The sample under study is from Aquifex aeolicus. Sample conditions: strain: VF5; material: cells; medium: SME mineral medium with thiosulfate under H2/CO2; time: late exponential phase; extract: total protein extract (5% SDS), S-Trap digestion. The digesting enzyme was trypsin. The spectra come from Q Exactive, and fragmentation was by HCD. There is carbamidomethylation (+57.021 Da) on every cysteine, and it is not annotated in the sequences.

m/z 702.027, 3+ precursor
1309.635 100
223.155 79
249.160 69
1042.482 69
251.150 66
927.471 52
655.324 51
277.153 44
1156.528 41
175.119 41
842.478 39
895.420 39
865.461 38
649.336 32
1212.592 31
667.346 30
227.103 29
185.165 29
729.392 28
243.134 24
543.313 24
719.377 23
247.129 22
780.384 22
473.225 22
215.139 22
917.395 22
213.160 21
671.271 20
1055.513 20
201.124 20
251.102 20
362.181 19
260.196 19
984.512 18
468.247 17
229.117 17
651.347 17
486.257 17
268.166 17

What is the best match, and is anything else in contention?
HIESSIKPGIFDETFLDR (0.99)

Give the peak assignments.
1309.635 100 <y11>
223.155 79 <a2>
249.160 69 <n/a>
1042.482 69 <y8>
251.150 66 <b2>
927.471 52 <y16(2+)>
655.324 51 <y11(2+)>
277.153 44 <n/a>
1156.528 41 <n/a>
175.119 41 <y1>
842.478 39 <n/a>
895.420 39 <y7>
865.461 38 <n/a>
649.336 32 <b6-H2O>
1212.592 31 <y10>
667.346 30 <b6>
227.103 29 <n/a>
185.165 29 <n/a>
729.392 28 <n/a>
243.134 24 <int. IE>
543.313 24 <n/a>
719.377 23 <y12(2+)>
247.129 22 <n/a>
780.384 22 <y6>
473.225 22 <n/a>
215.139 22 <int. IE-CO>
917.395 22 <n/a>
213.160 21 <n/a>
671.271 20 <n/a>
1055.513 20 <n/a>
201.124 20 <int. SI>
251.102 20 <n/a>
362.181 19 <b3-H2O>
260.196 19 <n/a>
984.512 18 <n/a>
468.247 17 <n/a>
229.117 17 <int. LD>
651.347 17 <y5>
486.257 17 <n/a>
268.166 17 <int. PGI>

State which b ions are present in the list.
b2 and b6.